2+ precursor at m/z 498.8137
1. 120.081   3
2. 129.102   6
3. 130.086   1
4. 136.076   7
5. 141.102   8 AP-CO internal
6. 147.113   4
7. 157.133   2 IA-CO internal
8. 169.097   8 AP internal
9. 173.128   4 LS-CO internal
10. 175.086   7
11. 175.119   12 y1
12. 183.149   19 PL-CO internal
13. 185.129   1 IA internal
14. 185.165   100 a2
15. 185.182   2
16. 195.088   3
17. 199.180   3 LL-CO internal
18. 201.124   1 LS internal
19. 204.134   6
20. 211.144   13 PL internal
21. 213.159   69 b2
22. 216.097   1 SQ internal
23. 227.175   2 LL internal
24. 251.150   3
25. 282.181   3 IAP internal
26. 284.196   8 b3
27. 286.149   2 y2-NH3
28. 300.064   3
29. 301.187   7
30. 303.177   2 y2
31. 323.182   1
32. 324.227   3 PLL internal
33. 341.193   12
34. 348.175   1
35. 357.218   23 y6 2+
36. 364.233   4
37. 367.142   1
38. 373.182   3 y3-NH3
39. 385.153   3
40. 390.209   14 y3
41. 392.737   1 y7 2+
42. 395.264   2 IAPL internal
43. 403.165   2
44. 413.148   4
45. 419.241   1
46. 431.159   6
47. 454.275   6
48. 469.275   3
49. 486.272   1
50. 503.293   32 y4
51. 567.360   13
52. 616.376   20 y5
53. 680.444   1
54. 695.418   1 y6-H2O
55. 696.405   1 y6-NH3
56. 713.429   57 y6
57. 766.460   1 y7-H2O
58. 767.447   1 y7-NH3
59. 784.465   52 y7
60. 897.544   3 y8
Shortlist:
#1 VIAPLLSQR: very high, 99%
Modified residues: none
Calculated monoisotopic mass: 995.6128 Da
Matched intensity: 81%
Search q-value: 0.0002
Source protein: Inward rectifier potassium channel 13 (KCNJ13, O60928)
Protein's organism: Homo sapiens
Measured neutral mass: 995.613 Da
Order not shown by the fragments: none

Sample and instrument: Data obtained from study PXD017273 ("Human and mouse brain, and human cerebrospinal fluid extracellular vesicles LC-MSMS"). Species in the dataset: Homo sapiens and Mus musculus. Conditions of this sample: material: cerebrospinal fluid extracellular vesicles; extract: phosphatidylserine affinity capture (MagCapture), in-gel digestion. Digestion was done with trypsin. The peptide ions were fragmented by HCD; the mass spectrometer was Q Exactive HF.